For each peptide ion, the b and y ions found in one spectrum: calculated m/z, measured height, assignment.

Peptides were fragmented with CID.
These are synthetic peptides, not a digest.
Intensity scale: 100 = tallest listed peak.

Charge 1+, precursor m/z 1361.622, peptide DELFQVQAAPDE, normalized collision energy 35
630.273 5 y6
729.341 4 y7
732.356 4 b6
857.400 4 y8
860.415 5 b7
931.452 17 b8
1002.489 100 b9
1004.468 2 y9
1099.542 1 b10
1117.552 1 y10
1214.569 18 b11

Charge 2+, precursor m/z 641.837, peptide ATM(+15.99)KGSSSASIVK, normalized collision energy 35
246.181 8 y2
320.127 3 b3
446.297 6 y4
448.222 6 b4
482.277 8 y10²⁺
505.244 8 b5
519.250 3 b11²⁺
555.795 58 y11²⁺
568.784 8 b12²⁺
592.276 14 b6
604.366 6 y6
606.319 17 y12²⁺
679.308 3 b7
691.398 8 y7
778.430 17 y8
835.452 100 y9
837.377 6 b9
924.409 6 b10
963.547 28 y10
1037.493 11 b11
1136.562 11 b12

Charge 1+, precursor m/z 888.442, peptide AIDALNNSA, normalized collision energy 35
300.155 4 b3
371.193 12 b4
405.173 7 y4
484.277 19 b5
518.257 9 y5
589.294 10 y6
598.320 20 b6
704.321 14 y7
712.362 35 b7
799.394 100 b8
817.405 2 y8

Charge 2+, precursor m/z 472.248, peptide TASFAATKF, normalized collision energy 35
166.086 40 y1
173.092 17 b2
260.124 3 b3
294.181 10 y2
386.205 4 y7²⁺
389.708 61 b8²⁺
395.229 8 y3
407.193 3 b4
466.266 2 y4
478.230 5 b5
537.303 17 y5
549.267 10 b6
650.314 17 b7
684.372 10 y6
771.404 56 y7
778.409 100 b8

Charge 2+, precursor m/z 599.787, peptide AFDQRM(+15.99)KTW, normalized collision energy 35
205.097 10 y1
219.113 7 b2
306.145 25 y2
334.140 6 b3
433.221 34 y6²⁺
434.240 4 y3
447.219 16 b7²⁺
462.198 9 b4
490.735 51 y7²⁺
497.742 100 b8²⁺
564.269 18 y8²⁺
581.275 84 y4
618.299 6 b5
737.376 6 y5
765.335 7 b6
865.435 7 y6
893.430 43 b7
980.462 19 y7
994.477 7 b8

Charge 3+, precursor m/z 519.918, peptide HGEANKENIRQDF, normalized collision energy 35
166.086 5 y1
195.088 11 b2
281.113 4 y2
319.156 2 b6²⁺
324.130 5 b3
383.678 14 b7²⁺
395.167 9 b4
396.704 4 y6²⁺
409.172 2 y3
440.699 5 b8²⁺
461.225 2 y7²⁺
497.241 4 b9²⁺
509.210 21 b5
525.272 2 y8²⁺
565.273 25 y4
575.292 11 b10²⁺
582.294 4 y9²⁺
617.812 16 y10²⁺
637.305 18 b6
639.321 7 b11²⁺
678.357 12 y5
682.334 20 y11²⁺
696.834 18 b12²⁺
710.844 100 y12²⁺
792.400 43 y6
921.442 18 y7

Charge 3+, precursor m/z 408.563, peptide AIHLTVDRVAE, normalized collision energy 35
148.060 8 y1
219.098 4 y2
268.663 5 b5²⁺
295.151 11 y5²⁺
318.166 9 y3
322.187 1 b3
344.685 8 y6²⁺
375.711 4 b7²⁺
435.271 2 b4
453.761 10 b8²⁺
474.267 4 y4
503.296 35 b9²⁺
520.280 5 y9²⁺
536.319 10 b5
538.814 100 b10²⁺
576.822 2 y10²⁺
589.294 31 y5
635.388 2 b6
688.362 4 y6

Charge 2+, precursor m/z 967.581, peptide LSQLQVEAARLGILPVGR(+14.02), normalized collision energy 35
329.182 10 b3
442.277 34 y4
497.830 4 y9²⁺
533.348 4 y10²⁺
548.809 1 b10²⁺
555.361 15 y5
568.867 100 y11²⁺
570.325 7 b5
633.862 8 b12²⁺
668.445 8 y6
669.393 9 b6
682.922 11 y13²⁺
690.404 4 b13²⁺
725.467 26 y7
746.952 6 y14²⁺
795.472 5 b15²⁺
798.436 4 b7
803.494 25 y15²⁺
838.551 33 y8
845.007 1 b16²⁺
867.523 18 y16²⁺
869.473 4 b8
873.517 1 b17²⁺
911.039 9 y17²⁺
940.510 13 b9
994.652 4 y9
1065.689 7 y10
1096.611 20 b10
1136.726 17 y11
1209.695 16 b11
1265.769 6 y12
1266.716 9 b12
1364.837 3 y13
1379.801 21 b13
1492.896 48 y14
1589.937 5 b15
1689.006 3 b16
1746.027 18 b17